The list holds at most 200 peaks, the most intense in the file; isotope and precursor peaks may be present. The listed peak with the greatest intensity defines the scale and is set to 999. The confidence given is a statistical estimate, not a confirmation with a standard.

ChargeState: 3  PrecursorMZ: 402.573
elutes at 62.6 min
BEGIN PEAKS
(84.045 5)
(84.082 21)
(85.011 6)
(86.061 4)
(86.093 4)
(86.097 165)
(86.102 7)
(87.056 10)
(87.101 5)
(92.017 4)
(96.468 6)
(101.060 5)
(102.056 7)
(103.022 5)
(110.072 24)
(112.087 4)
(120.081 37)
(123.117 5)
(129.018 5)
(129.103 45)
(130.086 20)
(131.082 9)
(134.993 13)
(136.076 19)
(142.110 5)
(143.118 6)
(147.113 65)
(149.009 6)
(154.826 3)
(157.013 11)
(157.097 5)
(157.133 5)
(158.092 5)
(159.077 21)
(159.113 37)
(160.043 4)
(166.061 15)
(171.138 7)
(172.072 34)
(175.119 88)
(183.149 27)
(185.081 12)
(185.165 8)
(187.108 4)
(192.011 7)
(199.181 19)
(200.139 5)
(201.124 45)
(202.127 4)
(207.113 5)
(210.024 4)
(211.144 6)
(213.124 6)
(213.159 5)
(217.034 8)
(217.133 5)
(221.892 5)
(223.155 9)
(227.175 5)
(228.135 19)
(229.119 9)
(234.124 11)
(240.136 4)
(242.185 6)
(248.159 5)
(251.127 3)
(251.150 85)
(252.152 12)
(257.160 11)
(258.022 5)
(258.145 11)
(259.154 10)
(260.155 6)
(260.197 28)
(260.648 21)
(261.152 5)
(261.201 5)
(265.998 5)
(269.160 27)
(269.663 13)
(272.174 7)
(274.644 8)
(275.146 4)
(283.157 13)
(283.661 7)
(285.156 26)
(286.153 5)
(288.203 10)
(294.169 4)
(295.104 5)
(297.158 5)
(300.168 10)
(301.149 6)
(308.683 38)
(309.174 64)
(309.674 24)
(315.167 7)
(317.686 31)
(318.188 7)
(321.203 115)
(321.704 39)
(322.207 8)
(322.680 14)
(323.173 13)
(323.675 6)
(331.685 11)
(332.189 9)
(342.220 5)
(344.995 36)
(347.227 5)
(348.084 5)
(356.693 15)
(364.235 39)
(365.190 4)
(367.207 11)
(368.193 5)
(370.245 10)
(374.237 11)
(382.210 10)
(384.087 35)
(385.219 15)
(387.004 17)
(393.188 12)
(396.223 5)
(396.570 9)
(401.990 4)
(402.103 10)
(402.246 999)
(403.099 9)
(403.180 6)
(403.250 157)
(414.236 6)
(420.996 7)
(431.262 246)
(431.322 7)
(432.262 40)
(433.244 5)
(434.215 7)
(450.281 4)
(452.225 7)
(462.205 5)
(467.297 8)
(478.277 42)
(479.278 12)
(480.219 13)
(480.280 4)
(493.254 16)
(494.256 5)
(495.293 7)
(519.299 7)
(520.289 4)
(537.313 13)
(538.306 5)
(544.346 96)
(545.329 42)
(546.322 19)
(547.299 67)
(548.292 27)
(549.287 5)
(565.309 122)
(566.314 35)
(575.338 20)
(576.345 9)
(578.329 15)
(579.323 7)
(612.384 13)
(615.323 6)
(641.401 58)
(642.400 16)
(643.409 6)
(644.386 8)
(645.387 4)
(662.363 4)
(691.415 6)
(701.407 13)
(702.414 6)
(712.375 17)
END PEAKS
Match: LHLNSPIGNIK (confident, 99%)
Backbone bonds with an ion: 9 of 10; Precursor neutral mass: 1204.697 Da
Fragment assignments: 147.113 is y1 | 260.197 is y2 | 374.237 is y3 | 431.262 is y4 | 544.346 is y5 | 641.401 is y6 | 321.203 is y6^2 | 251.150 is b2 | 364.235 is b3 | 478.277 is b4 | 565.309 is b5 | 283.157 is b5^2 | 662.363 is b6 | 331.685 is b6^2 | 129.103 is y1-H2O | 130.086 is y1-NH3 | 242.185 is y2-H2O | 414.236 is y4-NH3 | 547.299 is b5-H2O | 274.644 is b5-NH3^2 | 322.680 is b6-H2O^2 | 323.173 is b6-NH3^2 | 223.155 is a2 | 450.281 is a4 | 537.313 is a5 | 396.570 is precursor-H2O^3 | 172.072 is internal GN | 183.149 is internal PI-CO | 200.139 is internal LN-CO | 211.144 is internal PI | 228.135 is internal LN | 285.156 is internal IGN | 297.158 is internal LNS-H2O | 315.167 is internal LNS | 382.210 is internal PIGN | 452.225 is internal HLNS | 495.293 is internal PIGNI | 84.082 is Imm-K-NH3 | 86.097 is Imm-L/I | 87.056 is Imm-N | 110.072 is Imm-H | 87.101 is Imm-L/I M+1 | 252.152 is b2 M+1 | 261.201 is y2 M+1 | 275.146 is b5-NH3^2 M+1 | 283.661 is b5^2 M+1 | 321.704 is y6^2 M+1 | 322.207 is y6^2 M+2 | 323.675 is b6-NH3^2 M+1 | 332.189 is b6^2 M+1 | 432.262 is y4 M+1 | 479.278 is b4 M+1 | 480.280 is b4 M+2 | 566.314 is b5 M+1 | 642.400 is y6 M+1 | 643.409 is y6 M+2

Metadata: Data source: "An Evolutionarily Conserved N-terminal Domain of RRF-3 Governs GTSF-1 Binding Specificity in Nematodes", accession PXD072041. The study covers Caenorhabditis briggsae and Pristionchus pacificus. The sample: material: whole animals (gravid adults); genotype: wild type; treatment: IgG control (rabbit IgG); time: adult; extract: immunoprecipitation. Digestion was done with trypsin. Acquired on Q Exactive Plus with HCD.